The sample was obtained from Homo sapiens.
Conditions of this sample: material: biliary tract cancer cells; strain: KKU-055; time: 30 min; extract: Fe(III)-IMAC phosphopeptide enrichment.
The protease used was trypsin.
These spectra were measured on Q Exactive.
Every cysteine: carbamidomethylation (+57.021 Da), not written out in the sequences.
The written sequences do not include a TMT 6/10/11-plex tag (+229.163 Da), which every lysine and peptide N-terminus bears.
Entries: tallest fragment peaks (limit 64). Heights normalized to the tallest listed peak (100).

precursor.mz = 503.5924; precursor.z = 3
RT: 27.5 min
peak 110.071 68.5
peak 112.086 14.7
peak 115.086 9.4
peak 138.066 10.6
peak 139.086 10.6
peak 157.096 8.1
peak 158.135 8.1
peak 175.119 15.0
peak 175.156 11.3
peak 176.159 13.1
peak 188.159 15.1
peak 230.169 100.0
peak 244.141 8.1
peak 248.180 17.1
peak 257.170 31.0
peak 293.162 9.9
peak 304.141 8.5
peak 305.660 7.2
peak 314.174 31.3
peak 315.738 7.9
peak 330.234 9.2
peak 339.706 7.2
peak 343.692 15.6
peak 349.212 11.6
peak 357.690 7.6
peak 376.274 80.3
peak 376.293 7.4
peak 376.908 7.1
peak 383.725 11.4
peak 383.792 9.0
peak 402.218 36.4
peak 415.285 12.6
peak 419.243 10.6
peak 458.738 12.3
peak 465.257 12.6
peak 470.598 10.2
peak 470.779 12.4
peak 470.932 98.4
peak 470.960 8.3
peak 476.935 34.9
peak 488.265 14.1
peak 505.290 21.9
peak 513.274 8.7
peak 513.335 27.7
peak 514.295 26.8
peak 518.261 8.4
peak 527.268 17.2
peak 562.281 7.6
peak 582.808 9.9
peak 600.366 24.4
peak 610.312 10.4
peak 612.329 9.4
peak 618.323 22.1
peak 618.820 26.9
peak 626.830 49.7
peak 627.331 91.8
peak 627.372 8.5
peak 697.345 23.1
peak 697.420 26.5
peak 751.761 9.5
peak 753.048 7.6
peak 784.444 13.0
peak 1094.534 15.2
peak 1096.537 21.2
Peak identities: 376.274: y1 +K, 513.335: y2 +H, 257.170: y2^2, 600.366: y3 +S, 697.420: y4 +P, 349.212: y4^2, 784.444: y5 +S, 470.779: y6^2 +R, 402.218: b2 +GD, 383.725: y5-H2O^2, 505.290: y7-H3PO4^2, 314.174: b4-H3PO4^2, 357.690: b5-H3PO4^2, 518.261: b8-H3PO4^2, 470.932: precursor-H3PO4^3, 244.141: int(RS), 110.071: immonium H, 112.086: immonium R-NH3, 230.169: tag ion
Hits:
* GDS[Phospho]RSPSHK	strong, 85%
* GDSRS[Phospho]PSHK	very weak, 15%
Theoretical neutral mass: 1507.7550 Da
Error: +0.2 ppm
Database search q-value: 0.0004
Species: Homo sapiens
Neutral mass: 1507.755 Da
Stretches of unproven order: G1-D2